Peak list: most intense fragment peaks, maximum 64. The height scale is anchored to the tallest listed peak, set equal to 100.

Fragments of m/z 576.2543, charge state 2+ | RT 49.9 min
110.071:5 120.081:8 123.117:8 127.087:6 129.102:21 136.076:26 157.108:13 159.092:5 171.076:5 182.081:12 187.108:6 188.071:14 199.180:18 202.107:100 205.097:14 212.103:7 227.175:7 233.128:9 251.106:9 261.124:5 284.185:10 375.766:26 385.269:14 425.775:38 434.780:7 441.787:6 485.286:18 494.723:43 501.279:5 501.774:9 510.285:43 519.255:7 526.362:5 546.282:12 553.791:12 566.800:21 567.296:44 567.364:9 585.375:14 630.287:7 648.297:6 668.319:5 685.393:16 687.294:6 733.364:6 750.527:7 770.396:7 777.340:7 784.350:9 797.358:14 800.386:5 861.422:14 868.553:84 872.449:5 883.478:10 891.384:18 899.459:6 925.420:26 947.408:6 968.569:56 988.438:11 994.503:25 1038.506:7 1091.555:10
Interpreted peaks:
- y1, 205.097
- y4, 519.255
- y5, 648.297
- y6, 777.340
- y7, 891.384
- y8, 988.438
- y8²⁺, 494.723
- b2, 261.124
- b8, 947.408
- y5-H2O, 630.287
- a2, 233.128
- imm(Y), 136.076
- imm(W), 159.092
Likeliest peptide: YPNEEKDAW - almost certain, 99%
Mods: none | Chemical formula: C52H70N12O18 | Mass error: +0.8 ppm | Explained intensity: 16% | Backbone bonds with an ion: 6 of 8 | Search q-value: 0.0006 | Order taken from the database: K6-A8

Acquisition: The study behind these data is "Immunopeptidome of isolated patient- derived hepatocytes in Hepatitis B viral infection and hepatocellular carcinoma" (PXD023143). The sample was sourced from Homo sapiens. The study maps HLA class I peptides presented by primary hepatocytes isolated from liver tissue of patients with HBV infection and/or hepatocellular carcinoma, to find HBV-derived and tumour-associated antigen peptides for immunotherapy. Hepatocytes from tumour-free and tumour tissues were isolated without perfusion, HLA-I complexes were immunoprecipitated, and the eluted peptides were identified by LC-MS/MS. Conditions of this sample: extract: HLA-I bound peptides (immunoprecipitation). The peptides under study were measured in the absence of a protease digestion step. Fragmentation: HCD; instrument: Orbitrap Fusion Lumos.